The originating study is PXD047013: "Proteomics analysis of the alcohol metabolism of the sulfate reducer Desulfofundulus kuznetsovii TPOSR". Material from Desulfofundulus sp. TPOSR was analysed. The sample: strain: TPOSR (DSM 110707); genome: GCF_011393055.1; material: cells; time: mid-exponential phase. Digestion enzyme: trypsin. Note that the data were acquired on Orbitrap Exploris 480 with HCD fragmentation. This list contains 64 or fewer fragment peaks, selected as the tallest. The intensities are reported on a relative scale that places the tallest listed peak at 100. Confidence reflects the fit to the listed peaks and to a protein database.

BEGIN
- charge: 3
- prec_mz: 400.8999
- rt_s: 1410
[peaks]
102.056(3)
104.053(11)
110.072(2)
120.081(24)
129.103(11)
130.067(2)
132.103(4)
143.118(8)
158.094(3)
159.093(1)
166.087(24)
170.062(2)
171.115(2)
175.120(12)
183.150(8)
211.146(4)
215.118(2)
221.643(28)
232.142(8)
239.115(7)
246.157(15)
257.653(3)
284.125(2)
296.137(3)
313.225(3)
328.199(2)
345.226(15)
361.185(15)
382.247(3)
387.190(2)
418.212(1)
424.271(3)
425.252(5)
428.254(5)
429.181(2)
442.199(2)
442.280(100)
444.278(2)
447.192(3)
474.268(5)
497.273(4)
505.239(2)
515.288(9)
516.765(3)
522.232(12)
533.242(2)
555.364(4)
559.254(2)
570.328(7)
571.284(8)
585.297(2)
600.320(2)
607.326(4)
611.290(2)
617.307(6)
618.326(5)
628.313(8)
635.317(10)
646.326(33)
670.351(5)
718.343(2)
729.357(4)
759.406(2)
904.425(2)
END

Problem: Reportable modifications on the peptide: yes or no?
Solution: No, none.

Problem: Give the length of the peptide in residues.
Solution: It has 11 residues.

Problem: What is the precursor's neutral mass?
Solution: Take the m/z, subtract 1.00728, multiply what remains by 3, and you get 1199.678 Da.

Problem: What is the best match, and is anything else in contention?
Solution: KAIDSMIPIGR, 99%

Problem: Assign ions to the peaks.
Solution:
175.12 y1
232.14 y2
345.23 y3
442.28 y4
221.64 y4^2+
555.36 y5
313.23 b3
428.25 b4
515.29 b5
646.33 b6
759.41 b7
158.09 y1-NH3
328.20 y3-NH3
424.27 y4-H2O
425.25 y4-NH3
497.27 b5-H2O
628.31 b6-H2O
143.12 int(IG-CO)
171.12 int(IG)
183.15 int(IP-CO)
211.15 int(IP)
387.19 int(AIDS)
447.19 int(IDSM)
104.05 imm. M

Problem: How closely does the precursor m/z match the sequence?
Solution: Theoretical m/z 400.8972; mass error +6.9 ppm.